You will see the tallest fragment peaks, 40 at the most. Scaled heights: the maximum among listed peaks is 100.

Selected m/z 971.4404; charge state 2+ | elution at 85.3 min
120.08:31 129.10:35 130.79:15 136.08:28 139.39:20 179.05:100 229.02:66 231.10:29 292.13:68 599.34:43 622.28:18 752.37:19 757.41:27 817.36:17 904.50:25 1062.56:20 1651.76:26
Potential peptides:
1. KEDLISAFGTDDQTEIC[Carbamidomethyl] (probable, 90%)
Mods: carbamidomethylation on C17; Elemental formula: C81H128N20O33S; Theoretical neutral mass: 1940.8673 Da; Precursor mass error: -0.6 ppm; Matched intensity: 60%; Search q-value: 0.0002; Taxon: Homo sapiens; Order taken from the database: K1-I5, S6-A7, F8-T10, D11-E15
Fragment ions: y1+ = 179.05; y2+ = 292.13; b5+ = 599.34; b7+ = 757.41; b10+ = 1062.56; b14-H2O++ = 752.37; b15-NH3++ = 817.36; internal TE = 231.10; F immonium = 120.08

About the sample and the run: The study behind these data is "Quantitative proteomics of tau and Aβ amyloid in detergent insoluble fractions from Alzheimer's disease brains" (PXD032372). Organism(s): Homo sapiens. Sample conditions: material: frontal cortex; clinical group: Alzheimer's disease. Peptides were generated by digestion with Lys-N. Acquired on Orbitrap Eclipse with HCD.